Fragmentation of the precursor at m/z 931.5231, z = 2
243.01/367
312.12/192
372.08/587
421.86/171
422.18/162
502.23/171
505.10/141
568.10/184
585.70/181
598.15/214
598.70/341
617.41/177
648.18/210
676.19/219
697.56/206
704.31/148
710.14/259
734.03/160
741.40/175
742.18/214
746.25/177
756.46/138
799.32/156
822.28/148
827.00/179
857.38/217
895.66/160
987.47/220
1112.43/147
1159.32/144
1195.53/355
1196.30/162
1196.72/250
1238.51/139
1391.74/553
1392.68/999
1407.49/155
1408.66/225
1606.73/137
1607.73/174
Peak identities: 857.38 is y8, 1195.53 is y11 +PQI, 598.70 is y11++, 1391.74 is y13 +PV, 243.01 is b2 +LE, 372.08 is b3 +E, 568.10 is b5 +VP, 746.25 is b7-H2O, 987.47 is b9-H2O
Top hit: LEEVPVPQIADGQVLVR
Match confidence: probable, 90%
Modified residues: none | Theoretical neutral mass: 1861.0309 Da | Precursor error: +0.4 ppm | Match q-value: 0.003 | Precursor neutral mass: 1861.032 Da

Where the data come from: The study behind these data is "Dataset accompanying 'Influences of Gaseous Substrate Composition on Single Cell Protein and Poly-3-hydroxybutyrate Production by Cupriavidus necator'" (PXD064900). Sample: Cupriavidus necator H16. Sample details: strain: H16 (ATCC 17699); material: cell pellet; medium: defined minimal medium DSM 55 modified. The enzyme used for digestion was trypsin. Measurements were performed with Orbitrap Fusion Lumos as the instrument. MS2 resolution: low (0.5 m/z tolerance).